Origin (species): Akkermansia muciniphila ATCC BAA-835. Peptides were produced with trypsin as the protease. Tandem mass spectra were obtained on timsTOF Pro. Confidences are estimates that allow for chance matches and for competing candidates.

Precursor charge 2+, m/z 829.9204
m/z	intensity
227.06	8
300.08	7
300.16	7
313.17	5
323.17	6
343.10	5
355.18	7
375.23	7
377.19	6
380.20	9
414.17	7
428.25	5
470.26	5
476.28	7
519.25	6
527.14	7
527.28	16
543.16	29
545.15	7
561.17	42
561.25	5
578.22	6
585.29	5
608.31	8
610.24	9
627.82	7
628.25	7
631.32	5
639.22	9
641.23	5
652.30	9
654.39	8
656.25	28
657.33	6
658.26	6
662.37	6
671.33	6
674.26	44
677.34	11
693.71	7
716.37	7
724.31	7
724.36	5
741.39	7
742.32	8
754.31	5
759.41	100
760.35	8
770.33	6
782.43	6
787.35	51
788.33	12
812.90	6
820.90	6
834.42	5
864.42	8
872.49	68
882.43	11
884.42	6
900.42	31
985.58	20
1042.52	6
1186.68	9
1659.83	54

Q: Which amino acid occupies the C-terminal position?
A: R (arginine).

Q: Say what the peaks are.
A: 759.41 is y6, 872.49 is y7, 787.35 is b7, 674.26 is b6, 561.17 is b5, 900.42 is b8, 543.16 is b5-H2O, 656.25 is b6-H2O, 985.58 is y8, 882.43 is b8-H2O, 227.06 is b2-NH3, 741.39 is y6-H2O, 476.28 is y4, 375.23 is y3, 662.37 is y5, 820.90 is prec-H2O++

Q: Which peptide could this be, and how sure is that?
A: DQDDSIILPWTSIR (prob. 99%)

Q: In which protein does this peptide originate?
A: FtsX-like permease family protein (Amuc_0104, B2ULQ5), residues 202 to 215.

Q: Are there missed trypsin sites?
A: No site was missed.

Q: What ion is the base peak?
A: The peak at m/z 759.41 is y6: the last 6 residues (PWTSIR), charge 1+.

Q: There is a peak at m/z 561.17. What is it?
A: m/z: 561.17 | Ion: b5 | Description: the first 5 residues (DQDDS), charge 1+